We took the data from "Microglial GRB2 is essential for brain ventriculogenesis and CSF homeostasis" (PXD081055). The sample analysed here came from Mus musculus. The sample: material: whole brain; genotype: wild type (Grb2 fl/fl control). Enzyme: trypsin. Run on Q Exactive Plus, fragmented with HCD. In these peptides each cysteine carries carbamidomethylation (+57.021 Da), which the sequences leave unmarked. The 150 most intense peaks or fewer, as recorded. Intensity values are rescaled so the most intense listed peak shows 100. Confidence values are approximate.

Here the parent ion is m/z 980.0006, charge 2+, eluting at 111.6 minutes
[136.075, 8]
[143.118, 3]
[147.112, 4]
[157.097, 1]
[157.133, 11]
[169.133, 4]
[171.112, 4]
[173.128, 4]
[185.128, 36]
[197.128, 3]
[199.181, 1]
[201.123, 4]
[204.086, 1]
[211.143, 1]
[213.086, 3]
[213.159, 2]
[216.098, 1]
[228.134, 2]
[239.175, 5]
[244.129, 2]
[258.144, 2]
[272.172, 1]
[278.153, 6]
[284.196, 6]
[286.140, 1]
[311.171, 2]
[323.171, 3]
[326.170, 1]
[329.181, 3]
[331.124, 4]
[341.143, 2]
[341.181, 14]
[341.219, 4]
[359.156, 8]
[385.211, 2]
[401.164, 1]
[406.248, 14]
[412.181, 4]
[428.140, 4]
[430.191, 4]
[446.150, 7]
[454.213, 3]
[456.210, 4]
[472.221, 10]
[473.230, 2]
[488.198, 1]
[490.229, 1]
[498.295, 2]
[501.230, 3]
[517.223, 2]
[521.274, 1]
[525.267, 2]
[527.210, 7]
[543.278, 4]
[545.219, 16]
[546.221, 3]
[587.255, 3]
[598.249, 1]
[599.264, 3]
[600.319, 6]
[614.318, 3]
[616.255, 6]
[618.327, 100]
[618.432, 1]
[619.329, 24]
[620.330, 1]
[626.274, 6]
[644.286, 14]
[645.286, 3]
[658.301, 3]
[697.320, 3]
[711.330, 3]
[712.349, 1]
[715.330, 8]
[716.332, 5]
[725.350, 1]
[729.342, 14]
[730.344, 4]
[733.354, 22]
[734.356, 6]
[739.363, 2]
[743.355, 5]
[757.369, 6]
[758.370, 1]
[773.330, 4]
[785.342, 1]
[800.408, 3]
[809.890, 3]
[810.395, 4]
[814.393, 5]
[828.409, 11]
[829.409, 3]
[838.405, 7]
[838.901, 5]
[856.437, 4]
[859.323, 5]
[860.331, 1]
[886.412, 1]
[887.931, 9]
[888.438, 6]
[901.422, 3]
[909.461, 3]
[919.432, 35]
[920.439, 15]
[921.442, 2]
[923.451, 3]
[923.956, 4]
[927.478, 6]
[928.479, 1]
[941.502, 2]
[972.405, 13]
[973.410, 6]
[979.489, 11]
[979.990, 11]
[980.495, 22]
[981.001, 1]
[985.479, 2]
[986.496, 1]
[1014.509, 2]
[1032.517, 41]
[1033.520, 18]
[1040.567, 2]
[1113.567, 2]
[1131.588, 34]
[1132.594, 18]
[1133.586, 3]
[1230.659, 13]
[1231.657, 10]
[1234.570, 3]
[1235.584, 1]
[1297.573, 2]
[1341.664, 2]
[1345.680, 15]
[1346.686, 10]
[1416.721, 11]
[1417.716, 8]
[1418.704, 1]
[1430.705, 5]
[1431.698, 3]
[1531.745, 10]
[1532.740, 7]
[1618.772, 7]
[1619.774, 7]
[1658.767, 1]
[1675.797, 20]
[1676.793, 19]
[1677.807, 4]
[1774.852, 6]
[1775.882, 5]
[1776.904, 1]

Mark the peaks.
mz,ion
147.112,y1
278.153,y2
406.248,y3
521.274,y4
618.327,y5
733.354,y6
919.432,y7
1032.517,y8
1131.588,y9
1230.659,y10
1345.680,y11
1416.721,y12
1531.745,y13
1618.772,y14
809.890,y14^2+
1675.797,y15
838.405,y15^2+
1774.852,y16
887.931,y16^2+
923.451,y17^2+
185.128,b2
284.196,b3
341.219,b4
543.278,b6
614.318,b7
729.342,b8
828.409,b9
927.478,b10
1040.567,b11
1341.664,b13
600.319,y5-H2O
901.422,y7-H2O
1014.509,y8-H2O
1113.567,y9-H2O
757.369,y13-H2O^2+
1658.767,y15-NH3
525.267,b6-H2O
711.330,b8-H2O
810.395,b9-H2O
909.461,b10-H2O
157.133,a2
800.408,a9
143.118,int AV-CO
157.097,int VG
171.112,int AV
213.086,int DP
213.159,int VI
228.134,int AVG
244.129,int DK
286.140,int ADV
331.124,int GSDA
341.181,int PDK
359.156,int VGSD
385.211,int ADVV
401.164,int DADV
456.210,int DPDK
472.221,int PDKM
619.329,y5 iso1
620.330,y5 iso2
730.344,b8 iso1
734.356,y6 iso1
829.409,b9 iso1
838.901,y15^2+ iso1
888.438,y16^2+ iso1
920.439,y7 iso1
921.442,y7 iso2
923.956,y17^2+ iso1
928.479,b10 iso1
1033.520,y8 iso1
1132.594,y9 iso1
1231.657,y10 iso1
1346.686,y11 iso1
1417.716,y12 iso1
1532.740,y13 iso1
1619.774,y14 iso1
1676.793,y15 iso1
1677.807,y15 iso2

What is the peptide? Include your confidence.
IAVGSDADVVIWDPDKMK, probability 99%

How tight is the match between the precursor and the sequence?
Calculation gives m/z 979.9982, hence an error of +2.4 ppm.

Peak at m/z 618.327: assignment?
m/z 618.327 is assigned as y5, that is, the last 5 residues (PDKMK), charge 1+.

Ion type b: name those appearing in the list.
b2, b3, b4, b6, b7, b8, b9, b10, b11 and b13.